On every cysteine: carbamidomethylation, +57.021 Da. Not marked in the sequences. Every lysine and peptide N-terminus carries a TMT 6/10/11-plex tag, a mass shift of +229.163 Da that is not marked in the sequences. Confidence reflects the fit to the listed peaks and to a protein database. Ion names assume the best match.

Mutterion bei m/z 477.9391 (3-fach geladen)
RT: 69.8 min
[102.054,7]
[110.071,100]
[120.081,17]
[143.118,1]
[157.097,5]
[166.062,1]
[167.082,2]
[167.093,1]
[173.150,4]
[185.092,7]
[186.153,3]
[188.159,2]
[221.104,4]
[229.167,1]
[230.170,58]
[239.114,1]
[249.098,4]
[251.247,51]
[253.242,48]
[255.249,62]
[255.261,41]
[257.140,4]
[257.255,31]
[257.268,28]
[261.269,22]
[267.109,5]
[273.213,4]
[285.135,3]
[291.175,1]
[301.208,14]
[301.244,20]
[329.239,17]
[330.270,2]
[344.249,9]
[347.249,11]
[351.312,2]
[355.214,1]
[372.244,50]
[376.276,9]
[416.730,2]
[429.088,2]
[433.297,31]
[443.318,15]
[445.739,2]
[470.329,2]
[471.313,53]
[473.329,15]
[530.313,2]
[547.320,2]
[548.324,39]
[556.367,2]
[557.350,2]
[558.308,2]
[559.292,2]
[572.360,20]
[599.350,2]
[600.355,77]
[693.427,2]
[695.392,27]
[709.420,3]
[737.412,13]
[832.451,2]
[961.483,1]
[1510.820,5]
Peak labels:
| m/z | ion |
|---|---|
| 110.071 | Imm-H |
| 600.355 | b4 |
| 230.170 | intact tag |
| 471.313 | b3 |
| 372.244 | b2 |
| 548.324 | y3 |
| 433.297 | y2 |
| 695.392 | y4 |
| 572.360 | a4 |
| 120.081 | Imm-F |
| 443.318 | a3 |
| 301.208 | b1 |
| 737.412 | b5 |
| 344.249 | a2 |
| 376.276 | y1 |
| 102.054 | Imm-E |
| 267.109 | internal-EH |
| 273.213 | a1 |
| 257.140 | internal-HF-CO |
| 249.098 | internal-EH-H2O |
| 709.420 | a5 |
| 285.135 | internal-HF |
| 416.730 | y5++ |
| 832.451 | y5 |
| 530.313 | y3-H2O |
| 239.114 | internal-EH-CO |
Putative peptide: AAVEHFDGK (99%)
PTMs: only the fixed ones
Chemical formula: C59[13C]8H104N14[15N]2O18
Error: +2.2 ppm
Backbone bonds with an ion: 8 of 8
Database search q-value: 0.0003
Organism: Cyprinodon variegatus
Order not shown by the fragments: none

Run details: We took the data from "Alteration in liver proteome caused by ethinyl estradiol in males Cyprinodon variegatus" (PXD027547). In terms of species, the sample is from Cyprinodon variegatus. The proteins were cleaved with trypsin. Spectra from LTQ Orbitrap Elite.